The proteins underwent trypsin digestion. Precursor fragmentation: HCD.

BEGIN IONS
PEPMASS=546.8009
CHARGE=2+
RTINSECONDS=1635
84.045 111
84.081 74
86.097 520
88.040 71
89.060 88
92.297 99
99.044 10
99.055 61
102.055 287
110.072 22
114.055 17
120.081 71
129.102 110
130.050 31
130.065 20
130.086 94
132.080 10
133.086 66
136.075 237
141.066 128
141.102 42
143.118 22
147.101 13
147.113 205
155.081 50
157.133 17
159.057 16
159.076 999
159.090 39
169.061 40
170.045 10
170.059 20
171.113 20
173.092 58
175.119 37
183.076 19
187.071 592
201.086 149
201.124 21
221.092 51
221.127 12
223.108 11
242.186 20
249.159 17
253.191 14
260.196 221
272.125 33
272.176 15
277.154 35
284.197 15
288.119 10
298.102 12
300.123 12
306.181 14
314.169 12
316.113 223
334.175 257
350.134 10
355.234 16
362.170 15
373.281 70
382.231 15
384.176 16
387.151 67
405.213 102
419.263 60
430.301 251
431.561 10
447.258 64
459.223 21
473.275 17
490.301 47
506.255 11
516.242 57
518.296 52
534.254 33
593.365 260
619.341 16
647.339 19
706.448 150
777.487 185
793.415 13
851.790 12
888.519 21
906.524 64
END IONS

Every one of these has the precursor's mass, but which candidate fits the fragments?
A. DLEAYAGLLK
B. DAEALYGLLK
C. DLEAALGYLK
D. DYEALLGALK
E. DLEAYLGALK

Option B.

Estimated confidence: very high, 99%
Fragment annotation: 159.08 is a_2, 187.07 is b_2, 86.10 is Imm-L/I, 102.06 is Imm-E, 593.37 is y_5, 334.18 is LYG internal, 430.30 is y_4, 136.08 is Imm-Y, 316.11 is b_3, 260.20 is y_2, 147.11 is y_1, 777.49 is y_7, 706.45 is y_6, 201.09 is AE internal, 84.05 is Imm-E-H2O, 129.10 is y_1-H2O, 405.21 is ALYG internal, 130.09 is y_1-NH3, 84.08 is Imm-K-NH3, 88.04 is a_1, 373.28 is y_3, 387.15 is b_4, 906.52 is y_8, 447.26 is LYGL internal, 173.09 is AE-CO internal, 221.09 is YG internal, 169.06 is b_2-H2O, 277.15 is LY internal, 272.13 is AEA internal, 143.12 is GL-CO internal, 888.52 is y_8-H2O, 171.11 is GL internal, 242.19 is y_2-H2O, 183.08 is AE-H2O internal, 249.16 is LY-CO internal, 284.20 is GLL internal, 298.10 is b_3-H2O, 314.17 is EAL internal, 288.12 is a_3